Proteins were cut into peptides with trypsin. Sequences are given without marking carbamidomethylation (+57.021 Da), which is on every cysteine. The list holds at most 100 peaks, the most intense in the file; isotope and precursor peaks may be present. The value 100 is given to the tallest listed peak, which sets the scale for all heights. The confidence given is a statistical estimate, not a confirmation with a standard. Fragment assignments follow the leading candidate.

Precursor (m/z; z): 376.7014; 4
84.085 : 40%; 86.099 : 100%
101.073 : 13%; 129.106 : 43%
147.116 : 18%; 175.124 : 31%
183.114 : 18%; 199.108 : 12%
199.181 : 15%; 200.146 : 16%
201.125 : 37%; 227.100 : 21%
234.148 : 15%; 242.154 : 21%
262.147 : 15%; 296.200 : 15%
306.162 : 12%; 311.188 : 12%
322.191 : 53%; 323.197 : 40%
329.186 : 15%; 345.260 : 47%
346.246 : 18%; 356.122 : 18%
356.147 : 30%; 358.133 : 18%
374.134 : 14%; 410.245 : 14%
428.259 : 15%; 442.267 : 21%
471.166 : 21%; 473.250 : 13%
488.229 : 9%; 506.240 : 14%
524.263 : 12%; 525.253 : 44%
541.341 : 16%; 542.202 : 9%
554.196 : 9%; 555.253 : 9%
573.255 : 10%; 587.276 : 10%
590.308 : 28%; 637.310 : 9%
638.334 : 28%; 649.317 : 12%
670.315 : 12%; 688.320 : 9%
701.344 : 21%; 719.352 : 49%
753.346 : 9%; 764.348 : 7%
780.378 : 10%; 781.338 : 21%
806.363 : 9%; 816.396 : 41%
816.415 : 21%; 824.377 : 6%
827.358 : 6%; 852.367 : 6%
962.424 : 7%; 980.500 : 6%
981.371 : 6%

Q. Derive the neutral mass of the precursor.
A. Taking the proton mass 1.00728 off the m/z and then multiplying by 4 gives 1502.776 Da.

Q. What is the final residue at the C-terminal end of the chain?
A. K, that is, lysine.

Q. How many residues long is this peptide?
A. 13 residues.

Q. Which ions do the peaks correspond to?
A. 147.12 y(1), 346.25 y(3), 590.31 y(5), 719.35 y(6), 816.42 y(7), 201.13 b(2), 442.27 b(4), 541.34 b(5), 701.34 y(6)-H2O, 587.28 y(10)-NH3++, 183.11 b(2)-H2O, 296.20 b(3)-H2O, 329.19 internal SIQ, 356.15 internal PEE, 86.10 imm. L/I, 101.07 imm. Q

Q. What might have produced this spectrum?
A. LSIQVM(ox)PEEDAKK
Certainty: 99%